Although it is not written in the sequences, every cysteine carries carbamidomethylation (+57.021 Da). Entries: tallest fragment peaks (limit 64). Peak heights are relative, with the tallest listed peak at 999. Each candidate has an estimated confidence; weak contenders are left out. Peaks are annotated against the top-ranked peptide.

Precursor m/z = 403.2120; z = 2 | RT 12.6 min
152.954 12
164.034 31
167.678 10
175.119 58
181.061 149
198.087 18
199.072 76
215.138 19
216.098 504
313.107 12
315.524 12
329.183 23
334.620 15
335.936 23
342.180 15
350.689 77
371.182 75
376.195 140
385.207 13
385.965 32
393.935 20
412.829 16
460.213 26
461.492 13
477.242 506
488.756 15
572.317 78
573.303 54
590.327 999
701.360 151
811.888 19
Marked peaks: {"y1 +R": 175.119, "y3 +SN": 376.195, "y4 +T": 477.242, "y5 +L": 590.327, "b2 +SQ": 216.098, "b3 +L": 329.183, "y4-17": 460.213, "y5-18": 572.317, "y5-17": 573.303, "y6-17": 701.360, "y6-18^2": 350.689, "b2-18": 198.087, "b2-17": 199.072, "internal-LT": 215.138}
Candidate peptides:
- SQLTSNR [0.98]
Formula: C31H56N12O13; Theoretical neutral mass: 804.4090 Da; Bond coverage: 4 of 6; Organism: Homo sapiens; Measured neutral mass: 804.409 Da; Residues the ladder does not order: S1-Q2, S5-N6

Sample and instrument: The sample derives from Homo sapiens. enzyme=trypsin. Fragmentation was carried out by HCD.